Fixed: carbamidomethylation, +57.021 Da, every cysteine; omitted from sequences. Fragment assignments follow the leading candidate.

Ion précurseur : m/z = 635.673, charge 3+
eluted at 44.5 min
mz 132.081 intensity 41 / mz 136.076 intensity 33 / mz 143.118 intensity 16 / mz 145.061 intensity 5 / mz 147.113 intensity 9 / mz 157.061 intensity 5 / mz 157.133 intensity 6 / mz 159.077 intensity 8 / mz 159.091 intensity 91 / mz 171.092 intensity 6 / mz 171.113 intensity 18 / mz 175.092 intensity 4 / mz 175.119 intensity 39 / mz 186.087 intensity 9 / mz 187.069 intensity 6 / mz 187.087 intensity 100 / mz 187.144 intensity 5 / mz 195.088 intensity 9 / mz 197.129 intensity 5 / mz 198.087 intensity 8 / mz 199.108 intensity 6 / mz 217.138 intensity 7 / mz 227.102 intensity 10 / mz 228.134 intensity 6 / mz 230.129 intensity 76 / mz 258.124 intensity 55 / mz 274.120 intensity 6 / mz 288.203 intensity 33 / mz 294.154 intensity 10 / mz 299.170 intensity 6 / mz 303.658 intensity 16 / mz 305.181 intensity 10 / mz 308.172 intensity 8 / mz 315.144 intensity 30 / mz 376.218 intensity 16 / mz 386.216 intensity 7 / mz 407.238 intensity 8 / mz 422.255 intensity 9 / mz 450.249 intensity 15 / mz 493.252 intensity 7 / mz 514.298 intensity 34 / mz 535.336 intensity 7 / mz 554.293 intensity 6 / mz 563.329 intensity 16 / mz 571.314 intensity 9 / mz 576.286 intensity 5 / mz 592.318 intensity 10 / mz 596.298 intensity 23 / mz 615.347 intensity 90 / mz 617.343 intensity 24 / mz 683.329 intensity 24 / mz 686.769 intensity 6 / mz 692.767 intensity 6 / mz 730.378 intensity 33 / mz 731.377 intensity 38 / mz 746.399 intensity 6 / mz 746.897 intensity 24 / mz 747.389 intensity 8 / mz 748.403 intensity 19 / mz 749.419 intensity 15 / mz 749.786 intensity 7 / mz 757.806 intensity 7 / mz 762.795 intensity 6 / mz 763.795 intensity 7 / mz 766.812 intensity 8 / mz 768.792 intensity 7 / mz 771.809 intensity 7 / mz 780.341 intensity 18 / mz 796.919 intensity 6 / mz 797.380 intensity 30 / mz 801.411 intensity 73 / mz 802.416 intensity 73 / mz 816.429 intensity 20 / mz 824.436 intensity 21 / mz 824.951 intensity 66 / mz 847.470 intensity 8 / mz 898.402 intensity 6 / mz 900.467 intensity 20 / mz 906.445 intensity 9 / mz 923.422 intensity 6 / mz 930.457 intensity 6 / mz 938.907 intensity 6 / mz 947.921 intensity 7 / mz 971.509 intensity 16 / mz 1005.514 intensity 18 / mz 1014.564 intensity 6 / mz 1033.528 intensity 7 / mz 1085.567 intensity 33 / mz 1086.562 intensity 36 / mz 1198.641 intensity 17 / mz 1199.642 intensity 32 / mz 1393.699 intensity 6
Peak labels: 159.09 W immonium, 175.12 y1, 230.13 a2, 258.12 b2, 288.20 y2, 294.15 internal VGH, 299.17 y5-H2O²⁺, 308.17 y5²⁺, 315.14 b3, 407.24 internal VGHL, 514.30 y4, 615.35 y5, 730.38 y6, 746.40 y14²⁺, 801.41 y7, 802.42 y7 isotope, 824.44 y16²⁺, 900.47 y8, 971.51 y9, 1005.51 b10, 1085.57 y10, 1086.56 y10 isotope, 1198.64 y11
Putative peptide: AWGVVGHLNAVADTPELR
P(correct): 99%
PTMs: none
Calculated mass: 1903.9904 Da
Intensity explained: 47%
Bonds covered: 13 of 17
Order taken from the database: A1-W2, V5-H7, P15-E16

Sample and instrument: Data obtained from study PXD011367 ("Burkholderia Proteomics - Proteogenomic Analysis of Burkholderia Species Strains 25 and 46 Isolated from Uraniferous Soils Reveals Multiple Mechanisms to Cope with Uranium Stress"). Origin (species): Burkholderia sp. H5.7(2011). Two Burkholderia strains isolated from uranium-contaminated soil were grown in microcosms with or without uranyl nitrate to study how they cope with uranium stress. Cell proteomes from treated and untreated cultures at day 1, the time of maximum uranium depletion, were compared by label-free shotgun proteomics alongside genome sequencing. Sample details: strain: SRS-46; genome: SAMN08567954; material: cells; treatment: uranyl nitrate; dose: 1000 µM uranium; time: 1 day; medium: 4 M medium with 0.04% yeast extract. The proteins underwent trypsin digestion. Data acquired on Q Exactive.